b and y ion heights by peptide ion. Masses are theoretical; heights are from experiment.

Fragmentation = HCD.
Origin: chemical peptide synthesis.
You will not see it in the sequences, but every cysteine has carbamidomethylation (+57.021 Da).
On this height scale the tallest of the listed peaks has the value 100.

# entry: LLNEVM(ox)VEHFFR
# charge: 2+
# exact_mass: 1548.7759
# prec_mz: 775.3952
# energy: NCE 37
175.119[37] y1
227.175[63] b2
322.187[29] y2
341.218[34] b3
417.716[1] y6^2+
469.256[44] y3
470.261[27] b4
491.234[10] y7^2+
540.768[7] y8^2+
541.271[4] b9^2+
569.329[3] b5
606.315[100] y4
662.311[3] y10^2+
716.365[3] b6
735.357[62] y5
834.426[66] y6
981.461[29] y7
1080.530[14] y8
1081.535[8] b9
1209.572[4] y9
1323.615[7] y10

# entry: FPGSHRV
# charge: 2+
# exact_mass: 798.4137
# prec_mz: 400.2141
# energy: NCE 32
118.086[3] y1
245.128[2] b2
249.643[3] y4^2+
274.187[3] y2
278.154[6] y5^2+
326.680[100] y6^2+
411.246[8] y3
498.278[17] y4
555.300[100] y5
652.353[33] y6

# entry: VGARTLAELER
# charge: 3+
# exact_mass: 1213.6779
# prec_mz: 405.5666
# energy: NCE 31
157.097[2] b2
175.119[9] y1
304.162[4] y2
417.246[10] y3
485.283[2] b5
494.283[1] y8^2+
529.801[10] y9^2+
546.288[9] y4
558.312[100] y10^2+
598.367[3] b6
617.325[7] y5
669.404[3] b7
730.409[2] y6
798.447[1] b8
831.457[3] y7

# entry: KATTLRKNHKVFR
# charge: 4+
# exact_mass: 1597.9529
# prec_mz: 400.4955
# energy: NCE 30
175.119[17] y1
275.179[11] y4^2+
322.187[21] y2
343.708[10] y5^2+
350.877[2] b9^3+
399.916[8] y9^3+
421.256[71] y3
433.598[9] y10^3+
467.281[34] y11^3+
490.960[100] y12^3+
525.812[30] b9^2+
542.828[5] y8^2+
549.351[27] y4
599.370[11] y9^2+
649.894[23] y10^2+
700.418[9] y11^2+

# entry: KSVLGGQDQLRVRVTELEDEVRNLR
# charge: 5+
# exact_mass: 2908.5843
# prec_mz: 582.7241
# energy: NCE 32
175.119[17] y1
216.134[9] b2
315.203[9] b3
329.211[100] y5^2+
393.733[48] y6^2+
428.287[4] b4
451.246[17] y7^2+
572.309[9] y9^2+
576.651[4] y14^3+
670.376[9] b18^3+
687.355[4] y11^2+
708.718[9] b19^3+
709.066[13] y17^3+
751.733[13] b20^3+
828.109[9] y21^3+

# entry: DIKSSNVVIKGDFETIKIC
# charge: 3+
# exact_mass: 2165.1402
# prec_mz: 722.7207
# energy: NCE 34
179.048[100] y1
229.118[14] b2
292.133[55] y2
323.164[2] b6^2+
357.213[6] b3
372.698[2] b7^2+
420.228[49] y3
422.232[5] b8^2+
444.245[9] b4
531.277[2] b5
533.312[7] y4
571.332[2] b11^2+
605.810[9] y10^2+
628.846[3] b12^2+
634.359[6] y5
645.320[14] b6
662.352[4] y11^2+
702.380[1] b13^2+
711.887[2] y12^2+
744.389[14] b7
761.421[2] y13^2+
763.402[5] y6
818.442[2] y14^2+
843.457[8] b8
861.958[2] y15^2+
905.474[11] y16^2+
910.470[4] y7
956.541[4] b9
969.522[2] y17^2+
1025.497[1] y8
1082.519[9] y9
1210.614[3] y10

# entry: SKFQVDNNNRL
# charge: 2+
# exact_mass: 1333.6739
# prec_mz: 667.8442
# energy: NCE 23
216.134[79] b2
288.203[3] y2
363.203[27] b3
402.246[4] y3
491.261[14] b4
516.289[9] y4
560.281[21] y9^2+
590.330[26] b5
602.297[27] b10^2+
624.328[16] y10^2+
630.332[43] y5
705.357[31] b6
745.359[67] y6
819.400[3] b7
844.427[54] y7
933.442[2] b8
972.486[55] y8
1047.485[2] b9
1119.554[100] y9

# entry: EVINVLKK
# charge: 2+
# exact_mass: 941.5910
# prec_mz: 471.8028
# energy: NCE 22
147.113[31] y1
229.118[53] b2
275.208[17] y2
301.205[4] y5^2+
342.202[6] b3
357.747[40] y6^2+
388.292[17] y3
407.281[24] y7^2+
456.245[4] b4
487.360[15] y4
555.314[13] b5
601.403[52] y5
668.398[7] b6
714.487[100] y6
796.493[4] b7
813.556[2] y7

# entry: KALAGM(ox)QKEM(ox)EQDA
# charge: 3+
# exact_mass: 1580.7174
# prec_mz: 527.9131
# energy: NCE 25
200.139[2] b2
205.082[60] y2
294.662[11] b6^2+
313.223[5] b3
333.140[5] y3
358.692[4] b7^2+
384.261[8] b4
422.739[8] b8^2+
441.282[8] b5
487.260[7] b9^2+
560.778[30] b10^2+
588.317[8] b6
625.299[50] b11^2+
689.329[79] b12^2+
716.376[9] b7
746.842[100] b13^2+

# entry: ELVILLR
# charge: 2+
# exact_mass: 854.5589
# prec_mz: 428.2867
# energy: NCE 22
175.119[9] y1
243.134[27] b2
257.689[10] y4^2+
288.203[29] y2
307.223[17] y5^2+
342.202[6] b3
401.287[100] y3
455.286[2] b4
514.371[93] y4
613.440[64] y5
726.524[1] y6

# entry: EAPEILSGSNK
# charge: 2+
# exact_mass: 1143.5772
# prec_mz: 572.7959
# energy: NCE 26
201.087[3] b2
405.209[4] y4
472.756[100] y9^2+
492.241[14] y5
508.275[2] y10^2+
540.266[1] b5
605.325[17] y6
718.409[9] y7
847.452[4] y8
944.505[11] y9

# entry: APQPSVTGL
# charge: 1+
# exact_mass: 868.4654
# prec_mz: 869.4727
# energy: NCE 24
290.171[1] y3
297.156[5] b3
394.208[3] b4
481.241[6] b5
573.324[100] y6
580.309[41] b6
681.357[25] b7
701.383[17] y7
738.378[9] b8
798.436[7] y8

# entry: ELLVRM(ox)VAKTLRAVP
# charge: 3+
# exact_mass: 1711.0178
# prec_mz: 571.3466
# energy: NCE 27
116.071[100] y1
215.139[81] y2
243.134[40] b2
356.218[8] b3
379.715[6] b6^2+
392.756[19] y7^2+
428.274[6] y8^2+
429.249[13] b7^2+
442.277[6] y4
455.286[3] b4
464.768[10] b8^2+
528.815[6] b9^2+
551.326[5] y10^2+
555.361[19] y5
579.339[10] b10^2+
611.388[3] b5
629.377[18] y11^2+
656.409[89] y6
678.911[40] y12^2+
713.932[3] b12^2+
735.453[98] y13^2+
749.450[5] b13^2+
784.504[52] y7
791.995[6] y14^2+
798.985[94] b14^2+
855.541[13] y8
857.491[8] b7
928.528[21] b8